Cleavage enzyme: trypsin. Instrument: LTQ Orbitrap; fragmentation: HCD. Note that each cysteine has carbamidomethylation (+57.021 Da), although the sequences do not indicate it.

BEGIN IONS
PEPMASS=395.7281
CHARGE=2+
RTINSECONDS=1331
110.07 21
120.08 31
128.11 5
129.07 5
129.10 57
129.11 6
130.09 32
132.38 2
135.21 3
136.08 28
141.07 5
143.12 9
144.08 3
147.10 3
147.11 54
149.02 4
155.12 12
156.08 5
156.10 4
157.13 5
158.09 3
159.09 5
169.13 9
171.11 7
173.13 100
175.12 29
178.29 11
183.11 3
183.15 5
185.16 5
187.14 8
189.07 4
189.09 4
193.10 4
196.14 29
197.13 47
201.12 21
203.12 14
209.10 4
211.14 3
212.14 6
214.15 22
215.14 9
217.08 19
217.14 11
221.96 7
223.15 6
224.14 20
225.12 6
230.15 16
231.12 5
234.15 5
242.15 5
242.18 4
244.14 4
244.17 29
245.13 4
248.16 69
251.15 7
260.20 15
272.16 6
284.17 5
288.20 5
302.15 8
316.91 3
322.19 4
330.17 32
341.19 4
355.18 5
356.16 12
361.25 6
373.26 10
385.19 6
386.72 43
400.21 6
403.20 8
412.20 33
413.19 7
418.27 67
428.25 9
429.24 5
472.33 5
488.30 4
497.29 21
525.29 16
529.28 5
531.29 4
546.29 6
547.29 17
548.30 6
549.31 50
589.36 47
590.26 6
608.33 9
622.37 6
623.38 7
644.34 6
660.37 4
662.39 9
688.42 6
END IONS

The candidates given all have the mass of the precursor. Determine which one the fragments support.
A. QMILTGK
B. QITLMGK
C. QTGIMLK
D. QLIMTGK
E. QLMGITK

Option E, QLMGITK. Matched b and y ions by option: 4 for A, 5 for B, 5 for C, 5 for D and 8 for E.

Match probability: 0.99
Peaks accounted for:
ion	m/z
y1-H2O	129.10
y1-NH3	130.09
y1	147.11
y4-NH3^2	201.12
a2	214.15
b2-H2O	224.14
b2-NH3	225.12
y2-H2O	230.15
b2	242.15
y2	248.16
int(GIT)	272.16
int(LMG)	302.15
b3-H2O	355.18
b3-NH3	356.16
y3	361.25
precursor-H2O^2	386.72
int(MGIT)	403.20
b4-H2O	412.20
y4	418.27
b5-H2O	525.29
y5	549.31
b6	644.34
y6	662.39